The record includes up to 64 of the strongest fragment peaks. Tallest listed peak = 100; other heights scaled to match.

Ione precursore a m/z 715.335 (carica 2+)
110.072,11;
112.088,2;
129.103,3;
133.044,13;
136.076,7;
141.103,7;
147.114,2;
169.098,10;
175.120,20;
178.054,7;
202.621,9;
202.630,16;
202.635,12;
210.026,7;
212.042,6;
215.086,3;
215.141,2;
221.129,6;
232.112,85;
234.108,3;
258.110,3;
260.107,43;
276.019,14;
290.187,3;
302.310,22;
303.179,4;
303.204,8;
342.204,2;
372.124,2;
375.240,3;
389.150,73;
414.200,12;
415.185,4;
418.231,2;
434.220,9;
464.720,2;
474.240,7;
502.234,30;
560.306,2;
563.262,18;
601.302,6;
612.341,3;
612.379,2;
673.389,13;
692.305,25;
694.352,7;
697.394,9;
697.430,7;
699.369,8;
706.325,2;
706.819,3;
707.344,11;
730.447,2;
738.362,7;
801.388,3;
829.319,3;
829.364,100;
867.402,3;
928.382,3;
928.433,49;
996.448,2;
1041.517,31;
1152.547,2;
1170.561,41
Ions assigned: y1 +R at 175.12, y2 +Q at 303.18, y3 +M at 434.22, y4 +E at 563.26, y5 +E at 692.31, y6 +H at 829.36, y6^2 at 415.19, y7 +V at 928.43, y7^2 at 464.72, y8 +L at 1041.52, y9 +E at 1170.56, b2 +C[Carbamidomethyl]V at 260.11, b3 +E at 389.15, b4 +L at 502.23, b5 +V at 601.30, b6 +H at 738.36, b7 +E at 867.40, b8 +E at 996.45, y9-H2O at 1152.55, a1 at 133.04, a2 at 232.11, a4 at 474.24, prec-H2O^2 at 706.33, prec-NH3^2 at 706.82, internal VEL at 342.20, imm H at 110.07, imm R-NH3 at 112.09
First choice: C[Carbamidomethyl]VELVHEEMQR
Reliability: 0.99
Modifications: carbamidomethylation on C1; Elemental formula: C58H96N18O20S2; Matched intensity: 71%; Protein match: Dynamin-1-like protein (DNM1L, Q2KIA5); Organism: Bos taurus; Measured neutral mass: 1428.655 Da; Residues the ladder does not order: C1-V2

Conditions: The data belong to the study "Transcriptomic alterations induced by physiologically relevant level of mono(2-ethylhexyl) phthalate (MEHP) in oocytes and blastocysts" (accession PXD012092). Biological source: Bos taurus. The sample: material: in vitro matured oocytes (pool of 200). Digestion: trypsin. Instrument = Q Exactive.